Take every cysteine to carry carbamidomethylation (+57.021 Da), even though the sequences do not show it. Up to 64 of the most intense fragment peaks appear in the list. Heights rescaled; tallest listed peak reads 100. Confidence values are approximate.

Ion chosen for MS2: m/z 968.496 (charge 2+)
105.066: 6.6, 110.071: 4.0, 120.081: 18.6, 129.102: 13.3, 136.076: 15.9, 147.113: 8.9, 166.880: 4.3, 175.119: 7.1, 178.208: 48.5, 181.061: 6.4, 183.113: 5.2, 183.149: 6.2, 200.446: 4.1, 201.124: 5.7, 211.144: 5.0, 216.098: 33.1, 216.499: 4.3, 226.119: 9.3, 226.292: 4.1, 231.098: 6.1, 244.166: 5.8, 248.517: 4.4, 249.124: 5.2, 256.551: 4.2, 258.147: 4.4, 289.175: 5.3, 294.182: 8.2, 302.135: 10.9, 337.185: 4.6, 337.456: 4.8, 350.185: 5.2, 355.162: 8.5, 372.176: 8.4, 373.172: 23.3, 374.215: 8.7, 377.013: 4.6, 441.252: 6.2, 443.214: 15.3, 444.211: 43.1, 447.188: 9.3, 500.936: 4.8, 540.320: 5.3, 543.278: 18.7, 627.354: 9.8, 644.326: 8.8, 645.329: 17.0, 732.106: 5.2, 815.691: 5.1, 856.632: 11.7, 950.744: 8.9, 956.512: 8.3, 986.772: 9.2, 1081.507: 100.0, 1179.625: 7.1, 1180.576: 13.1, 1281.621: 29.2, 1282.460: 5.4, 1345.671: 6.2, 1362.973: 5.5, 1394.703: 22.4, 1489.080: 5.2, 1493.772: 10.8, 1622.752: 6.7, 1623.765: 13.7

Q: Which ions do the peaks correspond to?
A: y1 +R at 175.119, y3 +AQ at 374.215, y9 at 1081.507, y10 +V at 1180.576, y11 +T at 1281.621, y12 +I at 1394.703, y13 +V at 1493.772, b3 +(+42.01)-VTE at 372.176, b4 +A at 443.214, int TEA at 302.135, immonium F at 120.081, immonium Y at 136.076

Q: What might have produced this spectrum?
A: {"(+42.01)-VTEAVITVPAYFNDAQR": 0.99}